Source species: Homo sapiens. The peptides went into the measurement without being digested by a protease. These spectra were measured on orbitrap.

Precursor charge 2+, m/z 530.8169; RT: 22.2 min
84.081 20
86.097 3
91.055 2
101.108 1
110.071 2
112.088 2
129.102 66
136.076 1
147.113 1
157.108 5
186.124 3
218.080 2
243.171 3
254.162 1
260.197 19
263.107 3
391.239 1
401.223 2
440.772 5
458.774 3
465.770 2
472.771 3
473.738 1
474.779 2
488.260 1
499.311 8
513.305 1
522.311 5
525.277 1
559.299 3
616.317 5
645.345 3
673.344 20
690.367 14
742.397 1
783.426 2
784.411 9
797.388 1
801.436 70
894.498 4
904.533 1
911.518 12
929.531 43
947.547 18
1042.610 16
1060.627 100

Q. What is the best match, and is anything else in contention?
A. RPYAAGGKKL (prob. 0.99)

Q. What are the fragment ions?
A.
mz,ion
84.081,Imm-K-NH3
86.097,Imm-L/I
101.108,Imm-K
112.088,Imm-R-NH3
136.076,Imm-Y
186.124,internal-GK
243.171,y2-NH3
254.162,b2
260.197,y2
401.223,b8++
488.260,b4
522.311,p-NH3++
559.299,b5
616.317,b6
645.345,a7
673.344,b7
783.426,b8-H2O
784.411,b8-NH3
801.436,b8
904.533,y9
911.518,b9-H2O
929.531,b9
1060.627,p

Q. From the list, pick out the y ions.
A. y2 and y9.

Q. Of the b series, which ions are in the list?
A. b2, b4, b5, b6, b7, b8 and b9.